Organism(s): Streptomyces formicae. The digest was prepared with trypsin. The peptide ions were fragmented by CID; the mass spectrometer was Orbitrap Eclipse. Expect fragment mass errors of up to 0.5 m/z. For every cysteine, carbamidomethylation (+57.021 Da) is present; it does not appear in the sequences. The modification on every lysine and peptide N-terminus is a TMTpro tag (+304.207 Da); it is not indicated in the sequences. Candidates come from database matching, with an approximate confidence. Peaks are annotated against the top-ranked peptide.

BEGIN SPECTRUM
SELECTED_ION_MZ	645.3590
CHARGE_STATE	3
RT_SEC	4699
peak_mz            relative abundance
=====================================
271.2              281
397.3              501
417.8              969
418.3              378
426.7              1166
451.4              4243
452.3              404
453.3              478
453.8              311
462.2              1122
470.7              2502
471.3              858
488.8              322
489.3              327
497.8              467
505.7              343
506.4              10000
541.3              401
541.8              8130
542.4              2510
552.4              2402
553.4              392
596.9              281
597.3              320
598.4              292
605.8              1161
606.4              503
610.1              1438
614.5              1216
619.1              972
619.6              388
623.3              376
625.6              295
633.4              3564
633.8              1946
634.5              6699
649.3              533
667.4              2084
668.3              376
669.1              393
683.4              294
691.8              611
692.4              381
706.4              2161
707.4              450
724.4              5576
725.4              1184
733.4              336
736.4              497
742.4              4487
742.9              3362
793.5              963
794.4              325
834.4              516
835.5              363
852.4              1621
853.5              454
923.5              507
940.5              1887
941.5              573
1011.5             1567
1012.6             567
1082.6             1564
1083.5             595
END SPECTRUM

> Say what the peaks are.
451.4 = y1 +K | 552.4 = y2 +T | 667.4 = y3 +D | 724.4 = y4 +G | 852.4 = y5 +Q | 426.7 = y5 2+ | 623.3 = b3 +GFN | 736.4 = b4 +L | 793.5 = b5 +G | 940.5 = b6 +F | 470.7 = b6 2+ | 1011.5 = b7 +A | 506.4 = b7 2+ | 1082.6 = b8 +A | 541.8 = b8 2+ | 605.8 = b9 2+ +Q | 634.5 = b10 2+ +G | 691.8 = b11 2+ +D | 742.4 = b12 2+ +T | 649.3 = y3-H2O | 706.4 = y4-H2O | 834.4 = y5-H2O | 596.9 = b9-H2O 2+ | 733.4 = b12-H2O 2+ | 452.3 = y1 iso1 | 553.4 = y2 iso1 | 668.3 = y3 iso1 | 725.4 = y4 iso1 | 794.4 = b5 iso1 | 853.5 = y5 iso1 | 941.5 = b6 iso1 | 1012.6 = b7 iso1 | 1083.5 = b8 iso1

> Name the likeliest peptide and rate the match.
#1 GFNLGFAAQGDTK [almost certain, 99%]

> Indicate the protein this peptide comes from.
ATP-dependent Clp protease ATP-binding subunit (J4032_02715, A0ABY3WDC2), residues 673 to 685; number of other genes with the same peptide: 1.

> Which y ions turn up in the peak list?
y1, y2, y3, y4 and y5.